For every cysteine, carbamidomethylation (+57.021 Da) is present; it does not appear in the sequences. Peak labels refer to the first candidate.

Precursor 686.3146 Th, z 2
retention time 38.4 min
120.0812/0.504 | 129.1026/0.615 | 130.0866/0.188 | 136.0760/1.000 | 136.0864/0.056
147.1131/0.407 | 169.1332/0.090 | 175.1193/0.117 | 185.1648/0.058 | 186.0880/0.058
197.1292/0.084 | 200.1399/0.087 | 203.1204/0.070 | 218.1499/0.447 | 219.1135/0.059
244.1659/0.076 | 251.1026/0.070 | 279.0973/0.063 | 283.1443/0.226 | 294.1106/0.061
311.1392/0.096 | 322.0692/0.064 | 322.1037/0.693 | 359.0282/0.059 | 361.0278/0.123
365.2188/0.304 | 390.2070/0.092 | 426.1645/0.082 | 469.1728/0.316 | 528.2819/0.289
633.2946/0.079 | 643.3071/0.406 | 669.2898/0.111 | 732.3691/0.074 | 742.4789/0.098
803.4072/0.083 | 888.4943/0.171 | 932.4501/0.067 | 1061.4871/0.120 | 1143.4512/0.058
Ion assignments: [(136.0760, "imm(Y)"), (120.0812, "imm(F)"), (283.1443, "a2+"), (1061.4871, "y9+"), (175.1193, "y1+"), (311.1392, "b2+"), (390.2070, "y3+"), (803.4072, "y7+"), (633.2946, "y5+"), (732.3691, "y6+"), (932.4501, "y8+")]
Best candidate: FYEEAVQDSQR (secure)
Elemental formula: C59H86N16O22
Mass error: +3.2 ppm
Matched intensity: 32%
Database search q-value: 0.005
Precursor neutral mass: 1370.615 Da
Order taken from the database: F1-Y2, Q7-D8, S9-Q10

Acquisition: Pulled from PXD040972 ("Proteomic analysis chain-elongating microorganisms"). Sample details: organism: Clostridium kluyveri-dominated enrichment culture; material: cell pellet; medium: mineral medium. Digestion protease: trypsin. Instrument: Q Exactive, HCD.